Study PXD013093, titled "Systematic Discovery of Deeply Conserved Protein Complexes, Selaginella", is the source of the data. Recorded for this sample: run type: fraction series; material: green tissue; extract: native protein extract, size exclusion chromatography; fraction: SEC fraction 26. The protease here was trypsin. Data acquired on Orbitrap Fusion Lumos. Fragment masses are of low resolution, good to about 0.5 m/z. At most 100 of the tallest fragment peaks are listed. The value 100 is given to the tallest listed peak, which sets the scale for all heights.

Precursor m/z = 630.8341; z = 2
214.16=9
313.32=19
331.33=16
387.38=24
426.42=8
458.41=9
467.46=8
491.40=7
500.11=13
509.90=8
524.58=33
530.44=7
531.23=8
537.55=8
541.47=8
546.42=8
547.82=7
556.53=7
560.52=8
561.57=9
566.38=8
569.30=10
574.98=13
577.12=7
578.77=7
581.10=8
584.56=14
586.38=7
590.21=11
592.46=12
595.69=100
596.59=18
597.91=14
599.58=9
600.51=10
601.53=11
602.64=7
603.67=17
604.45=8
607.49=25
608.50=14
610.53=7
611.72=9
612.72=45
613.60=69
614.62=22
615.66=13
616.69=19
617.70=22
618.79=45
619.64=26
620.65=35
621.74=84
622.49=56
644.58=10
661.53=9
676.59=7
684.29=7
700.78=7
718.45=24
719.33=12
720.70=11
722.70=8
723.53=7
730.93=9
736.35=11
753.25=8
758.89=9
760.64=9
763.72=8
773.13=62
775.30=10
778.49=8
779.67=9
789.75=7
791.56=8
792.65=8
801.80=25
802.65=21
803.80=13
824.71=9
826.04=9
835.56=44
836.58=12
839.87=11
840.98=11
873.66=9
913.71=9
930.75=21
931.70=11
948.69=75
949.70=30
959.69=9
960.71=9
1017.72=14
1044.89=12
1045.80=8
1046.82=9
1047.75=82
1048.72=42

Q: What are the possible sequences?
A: NVVIDQGFGSPK
Match confidence: very high

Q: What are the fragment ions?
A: prec-H2O++ = 621.74, y10 = 1047.75, y9 = 948.69, y8 = 835.56, y10 isotope = 1048.72, y10++ = 524.58, y9 isotope = 949.70, b3 = 313.32, y3 = 331.33, b10 = 1017.72, y8 isotope = 836.58, y6 = 592.46, b8 = 873.66, b2 = 214.16, b5 = 541.47, b4 = 426.42

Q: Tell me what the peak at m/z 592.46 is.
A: m/z 592.46 is assigned as y6, that is, the last 6 residues (GFGSPK), charge 1+.

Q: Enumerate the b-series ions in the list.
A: b2, b3, b4, b5, b8 and b10.